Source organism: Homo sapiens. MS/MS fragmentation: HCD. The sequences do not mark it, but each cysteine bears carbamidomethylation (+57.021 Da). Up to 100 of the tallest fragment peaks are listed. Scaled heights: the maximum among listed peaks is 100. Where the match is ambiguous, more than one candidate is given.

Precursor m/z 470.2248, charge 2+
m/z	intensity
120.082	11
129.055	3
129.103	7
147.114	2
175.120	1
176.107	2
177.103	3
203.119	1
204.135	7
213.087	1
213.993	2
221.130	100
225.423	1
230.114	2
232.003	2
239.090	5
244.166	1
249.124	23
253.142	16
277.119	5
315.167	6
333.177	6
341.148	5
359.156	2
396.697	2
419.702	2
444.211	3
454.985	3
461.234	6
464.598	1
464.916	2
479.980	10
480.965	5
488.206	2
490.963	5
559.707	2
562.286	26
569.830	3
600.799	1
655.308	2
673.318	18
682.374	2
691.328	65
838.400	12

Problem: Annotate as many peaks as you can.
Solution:
immonium F: 120.082
y1-H2O: 129.103
y1: 147.114
y2: 204.135
a2: 221.130
int TQ: 230.114
b2: 249.124
int FE: 277.119
y3-H2O: 315.167
y3: 333.177
int ETQ-H2O: 341.148
int ETQ: 359.156
y7^2: 419.702
y4-NH3: 444.211
y4: 461.234
y5: 562.286
y6-H2O: 673.318
y6: 691.328
y7: 838.400

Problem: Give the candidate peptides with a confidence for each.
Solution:
- TFETQEGK	confident, 99%

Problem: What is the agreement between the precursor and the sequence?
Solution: Calculated m/z: 470.2245; error: +0.6 ppm.

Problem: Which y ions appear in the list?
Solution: y1, y2, y3, y4, y5, y6 and y7.

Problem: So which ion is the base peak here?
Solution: Ion: a2. m/z: 221.130. Corresponds to the first 2 residues (TF), charge 1+, minus CO.